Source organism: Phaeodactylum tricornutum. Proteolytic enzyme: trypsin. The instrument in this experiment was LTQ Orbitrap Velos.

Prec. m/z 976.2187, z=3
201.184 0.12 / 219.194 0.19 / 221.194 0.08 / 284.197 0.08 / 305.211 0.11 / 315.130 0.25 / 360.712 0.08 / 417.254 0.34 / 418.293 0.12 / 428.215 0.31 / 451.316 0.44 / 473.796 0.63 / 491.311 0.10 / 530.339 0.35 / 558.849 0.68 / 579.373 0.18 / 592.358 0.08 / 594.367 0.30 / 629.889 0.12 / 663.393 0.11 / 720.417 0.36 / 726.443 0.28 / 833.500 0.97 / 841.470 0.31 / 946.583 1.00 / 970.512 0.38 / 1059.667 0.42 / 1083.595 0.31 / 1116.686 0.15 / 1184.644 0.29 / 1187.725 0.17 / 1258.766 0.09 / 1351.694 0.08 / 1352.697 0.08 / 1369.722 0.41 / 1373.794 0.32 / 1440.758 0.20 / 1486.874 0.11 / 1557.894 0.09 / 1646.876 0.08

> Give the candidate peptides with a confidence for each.
(+304.21)-SVTAGIILGAADLAGQTLEDFQK(+304.21) 0.99

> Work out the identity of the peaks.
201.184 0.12 [n/a] / 219.194 0.19 [n/a] / 221.194 0.08 [n/a] / 284.197 0.08 [int. GII] / 305.211 0.11 [whole tag] / 315.130 0.25 [int. GAAD] / 360.712 0.08 [n/a] / 417.254 0.34 [n/a] / 418.293 0.12 [n/a] / 428.215 0.31 [n/a] / 451.316 0.44 [y1] / 473.796 0.63 [n/a] / 491.311 0.10 [b2] / 530.339 0.35 [n/a] / 558.849 0.68 [n/a] / 579.373 0.18 [y2] / 592.358 0.08 [b3] / 594.367 0.30 [n/a] / 629.889 0.12 [n/a] / 663.393 0.11 [b4] / 720.417 0.36 [b5] / 726.443 0.28 [y3] / 833.500 0.97 [b6] / 841.470 0.31 [y4] / 946.583 1.00 [b7] / 970.512 0.38 [y5] / 1059.667 0.42 [b8] / 1083.595 0.31 [y6] / 1116.686 0.15 [b9] / 1184.644 0.29 [y7] / 1187.725 0.17 [b10] / 1258.766 0.09 [b11] / 1351.694 0.08 [n/a] / 1352.697 0.08 [y9-17] / 1369.722 0.41 [y9] / 1373.794 0.32 [b12] / 1440.758 0.20 [y10] / 1486.874 0.11 [b13] / 1557.894 0.09 [n/a] / 1646.876 0.08 [n/a]

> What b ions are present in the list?
b2, b3, b4, b5, b6, b7, b8, b9, b10, b11, b12 and b13.